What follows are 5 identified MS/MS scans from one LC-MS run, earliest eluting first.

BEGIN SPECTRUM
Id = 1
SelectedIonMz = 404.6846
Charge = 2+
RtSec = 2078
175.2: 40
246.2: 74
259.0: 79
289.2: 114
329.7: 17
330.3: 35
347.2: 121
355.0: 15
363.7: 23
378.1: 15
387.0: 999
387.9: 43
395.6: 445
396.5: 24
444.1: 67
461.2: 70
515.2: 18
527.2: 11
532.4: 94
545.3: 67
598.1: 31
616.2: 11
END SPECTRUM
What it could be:
  EM[Oxidation]ANTAR - very strong, 98%
PTMs: oxidation on M2; Calculated mass: 807.3545 Da; Protein match: Aciniform spidroin 1A variant 1 (AcSp1A1, A0A8X6WHC4)
Annotation: 175.2 -> y1; 246.2 -> y2; 347.2 -> y3; 461.2 -> y4; 532.4 -> y5; 259.0 -> b2-H2O; 545.3 -> b5-H2O; 616.2 -> b6-H2O; 395.6 -> precursor-H2O^2+

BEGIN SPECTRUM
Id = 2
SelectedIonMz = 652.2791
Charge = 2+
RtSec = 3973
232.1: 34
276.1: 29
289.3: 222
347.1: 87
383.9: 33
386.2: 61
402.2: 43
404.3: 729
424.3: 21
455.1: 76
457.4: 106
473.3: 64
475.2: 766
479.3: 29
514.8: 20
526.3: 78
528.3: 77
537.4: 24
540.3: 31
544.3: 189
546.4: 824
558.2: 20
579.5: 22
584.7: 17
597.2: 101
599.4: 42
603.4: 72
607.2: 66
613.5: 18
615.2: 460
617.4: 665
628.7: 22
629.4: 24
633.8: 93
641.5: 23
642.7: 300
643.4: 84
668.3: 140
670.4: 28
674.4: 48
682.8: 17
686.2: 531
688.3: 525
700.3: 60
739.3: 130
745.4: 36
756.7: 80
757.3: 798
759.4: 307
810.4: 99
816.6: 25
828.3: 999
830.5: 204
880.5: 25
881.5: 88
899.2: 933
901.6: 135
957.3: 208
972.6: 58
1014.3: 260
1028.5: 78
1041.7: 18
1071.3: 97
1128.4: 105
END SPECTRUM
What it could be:
  C[Carbamidomethyl]DAPC[Carbamidomethyl]YLNYK - strong, 90%
PTMs: carbamidomethylation on C1 and carbamidomethylation on C5; Calculated mass: 1302.5373 Da; Protein match: DUF4817 domain-containing protein (WN55_06996, A0A8X7BK93)
Annotation: 424.3 -> y3; 537.4 -> y4; 700.3 -> y5; 957.3 -> y7; 479.3 -> y7^2+; 1028.5 -> y8; 276.1 -> b2; 347.1 -> b3; 880.5 -> b7; 739.3 -> a6; 643.4 -> precursor-H2O^2+

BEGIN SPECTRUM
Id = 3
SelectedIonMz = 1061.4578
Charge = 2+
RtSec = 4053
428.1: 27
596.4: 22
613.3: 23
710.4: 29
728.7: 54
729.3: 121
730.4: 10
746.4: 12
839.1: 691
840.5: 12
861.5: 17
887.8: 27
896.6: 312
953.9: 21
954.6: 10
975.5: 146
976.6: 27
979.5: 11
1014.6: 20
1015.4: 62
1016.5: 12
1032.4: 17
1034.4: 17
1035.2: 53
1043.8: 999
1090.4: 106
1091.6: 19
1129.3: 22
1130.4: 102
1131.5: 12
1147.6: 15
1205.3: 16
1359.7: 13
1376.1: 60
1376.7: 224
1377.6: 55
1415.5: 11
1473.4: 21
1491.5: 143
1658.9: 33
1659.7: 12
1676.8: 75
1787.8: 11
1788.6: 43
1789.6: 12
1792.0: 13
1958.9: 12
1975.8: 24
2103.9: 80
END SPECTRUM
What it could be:
  QSDDGKDGNDDNGNMLEGLK - very strong, 99%
PTMs: none; Calculated mass: 2120.8917 Da; Protein match: Spider silk-constituting element SpiCE-NMi1 (SpiCE-NMi1, A0A8X6WI55)
Annotation: 861.5 -> y8; 975.5 -> y9; 1090.4 -> y10; 1376.7 -> y13; 1491.5 -> y14; 896.6 -> y17^2+; 953.9 -> y18^2+; 1032.4 -> b10; 428.1 -> b4-H2O; 613.3 -> b6-H2O; 729.3 -> b7-NH3; 1015.4 -> b10-NH3; 1129.3 -> b11-H2O; 1130.4 -> b11-NH3; 1787.8 -> b17-H2O; 1788.6 -> b17-NH3; 839.1 -> y16^2+ or b16^2+; 730.4 -> b7-NH3 isotope; 976.6 -> y9 isotope; 1016.5 -> b10-NH3 isotope; 1091.6 -> y10 isotope; 1131.5 -> b11-NH3 isotope; 1377.6 -> y13 isotope; 1789.6 -> b17-NH3 isotope

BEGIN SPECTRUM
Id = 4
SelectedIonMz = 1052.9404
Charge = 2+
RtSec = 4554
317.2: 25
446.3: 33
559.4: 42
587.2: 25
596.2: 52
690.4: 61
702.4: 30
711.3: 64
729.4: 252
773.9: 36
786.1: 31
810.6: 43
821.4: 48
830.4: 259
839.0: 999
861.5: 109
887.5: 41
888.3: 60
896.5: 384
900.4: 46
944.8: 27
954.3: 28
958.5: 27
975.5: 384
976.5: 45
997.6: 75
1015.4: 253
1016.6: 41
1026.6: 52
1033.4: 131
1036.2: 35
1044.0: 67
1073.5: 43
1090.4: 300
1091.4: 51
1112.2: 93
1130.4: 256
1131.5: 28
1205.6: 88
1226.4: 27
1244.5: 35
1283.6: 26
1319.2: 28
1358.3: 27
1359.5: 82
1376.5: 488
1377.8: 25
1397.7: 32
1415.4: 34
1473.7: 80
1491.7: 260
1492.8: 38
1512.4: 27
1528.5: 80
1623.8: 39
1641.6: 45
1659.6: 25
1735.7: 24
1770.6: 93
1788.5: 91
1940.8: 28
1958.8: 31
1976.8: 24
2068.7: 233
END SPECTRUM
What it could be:
  [Gln->pyro-Glu]-QSDDGKDGNDDNGNMLEGLK - very strong, 99%
PTMs: cyclisation to pyroglutamate on the N-terminus; Calculated mass: 2103.8651 Da; Protein match: Spider silk-constituting element SpiCE-NMi1 (SpiCE-NMi1, A0A8X6WI55)
Annotation: 317.2 -> y3; 446.3 -> y4; 559.4 -> y5; 690.4 -> y6; 861.5 -> y8; 975.5 -> y9; 1090.4 -> y10; 1205.6 -> y11; 1376.5 -> y13; 1491.7 -> y14; 810.6 -> y15^2+; 839.0 -> y16^2+; 896.5 -> y17^2+; 729.4 -> b7; 900.4 -> b9; 1015.4 -> b10; 1130.4 -> b11; 1244.5 -> b12; 1415.4 -> b14; 773.9 -> b15^2+; 1659.6 -> b16; 1788.5 -> b17; 1958.8 -> b19; 958.5 -> y9-NH3; 1073.5 -> y10-NH3; 1359.5 -> y13-NH3; 1473.7 -> y14-H2O; 887.5 -> y17-H2O^2+; 1976.8 -> y19-NH3; 596.2 -> b6-H2O; 711.3 -> b7-H2O; 1226.4 -> b12-H2O; 1283.6 -> b13-H2O; 1528.5 -> b15-H2O; 1641.6 -> b16-H2O; 1770.6 -> b17-H2O; 1940.8 -> b19-H2O; 1044.0 -> precursor-H2O^2+; 976.5 -> y9 isotope; 1016.6 -> b10 isotope; 1091.4 -> y10 isotope; 1131.5 -> b11 isotope; 1492.8 -> y14 isotope

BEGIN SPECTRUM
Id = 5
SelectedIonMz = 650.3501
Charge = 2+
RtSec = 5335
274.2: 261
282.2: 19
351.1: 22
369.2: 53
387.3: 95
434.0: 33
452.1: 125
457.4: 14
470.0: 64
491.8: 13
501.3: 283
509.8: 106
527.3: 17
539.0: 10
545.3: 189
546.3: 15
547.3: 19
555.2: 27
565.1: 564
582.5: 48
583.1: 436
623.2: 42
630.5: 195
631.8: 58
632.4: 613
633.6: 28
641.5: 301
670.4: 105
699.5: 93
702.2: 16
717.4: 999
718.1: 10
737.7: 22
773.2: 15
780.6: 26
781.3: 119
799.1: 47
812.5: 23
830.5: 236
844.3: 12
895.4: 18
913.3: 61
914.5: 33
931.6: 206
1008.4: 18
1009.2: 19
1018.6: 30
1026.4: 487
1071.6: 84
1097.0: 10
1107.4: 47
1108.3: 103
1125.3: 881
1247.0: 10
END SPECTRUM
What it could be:
  [Gln->pyro-Glu]-QVASTLSENLVR - very strong, 99%
PTMs: cyclisation to pyroglutamate on the N-terminus; Calculated mass: 1298.6830 Da; Protein match: Aciniform spidroin 1A variant 1 (AcSp1A1, A0A8X6WHC4)
Annotation: 274.2 -> y2; 387.3 -> y3; 501.3 -> y4; 630.5 -> y5; 717.4 -> y6; 830.5 -> y7; 931.6 -> y8; 1018.6 -> y9; 509.8 -> y9^2+; 545.3 -> y10^2+; 369.2 -> b4; 583.1 -> b6; 670.4 -> b7; 913.3 -> b9; 1026.4 -> b10; 1125.3 -> b11; 699.5 -> y6-H2O; 812.5 -> y7-H2O; 1071.6 -> y10-H2O; 351.1 -> b4-H2O; 452.1 -> b5-H2O; 781.3 -> b8-H2O; 1107.4 -> b11-H2O; 641.5 -> precursor-H2O^2+

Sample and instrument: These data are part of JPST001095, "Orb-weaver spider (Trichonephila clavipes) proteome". In terms of species, the sample is from Trichonephila clavipes. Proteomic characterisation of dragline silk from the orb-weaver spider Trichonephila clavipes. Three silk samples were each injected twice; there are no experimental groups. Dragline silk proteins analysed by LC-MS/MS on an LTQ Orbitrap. Sample details: material: dragline silk. Proteins were proteolysed with trypsin. Instrument = LTQ Orbitrap. Expect fragment mass errors of up to 0.5 m/z.